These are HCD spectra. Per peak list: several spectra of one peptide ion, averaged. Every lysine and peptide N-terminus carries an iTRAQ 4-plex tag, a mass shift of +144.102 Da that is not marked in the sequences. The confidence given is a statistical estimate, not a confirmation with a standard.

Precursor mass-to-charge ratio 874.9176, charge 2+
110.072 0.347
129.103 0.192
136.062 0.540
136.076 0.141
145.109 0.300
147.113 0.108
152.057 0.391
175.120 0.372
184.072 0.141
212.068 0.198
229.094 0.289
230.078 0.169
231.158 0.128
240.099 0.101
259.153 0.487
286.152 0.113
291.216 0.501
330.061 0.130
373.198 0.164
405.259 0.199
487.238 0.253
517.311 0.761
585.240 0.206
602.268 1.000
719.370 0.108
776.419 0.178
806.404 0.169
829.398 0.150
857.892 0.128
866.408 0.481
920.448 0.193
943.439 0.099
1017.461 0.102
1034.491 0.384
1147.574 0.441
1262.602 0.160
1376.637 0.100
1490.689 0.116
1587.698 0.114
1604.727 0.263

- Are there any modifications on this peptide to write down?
  None.

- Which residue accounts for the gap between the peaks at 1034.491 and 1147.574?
  Gap 113.083: leucine or isoleucine (L/I), residue mass 113.084.

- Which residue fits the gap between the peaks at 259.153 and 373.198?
  The gap comes to 114.045. The residue that fits is asparagine (N), residue mass 114.043.

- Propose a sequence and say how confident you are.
  #1 NNNDINNSSDTLQR: 0.99

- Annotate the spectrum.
  145.11 → tag ion
175.12 → y1
229.09 → int(NN)
230.08 → int(ND)
231.16 → a1
259.15 → b1
286.15 → y2-17
373.20 → b2
487.24 → b3
517.31 → y4
585.24 → b4-17
602.27 → b4
719.37 → y6
806.40 → y7
829.40 → b6
866.41 → prec-17^2+
920.45 → y8
943.44 → b7
1017.46 → y9-17
1034.49 → y9
1147.57 → y10
1262.60 → y11
1376.64 → y12
1490.69 → y13

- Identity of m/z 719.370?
  The peak at m/z 719.370 belongs to y6, i.e. the last 6 residues (SDTLQR), charge 1+.

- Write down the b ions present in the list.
  b1, b2, b3, b4, b6 and b7.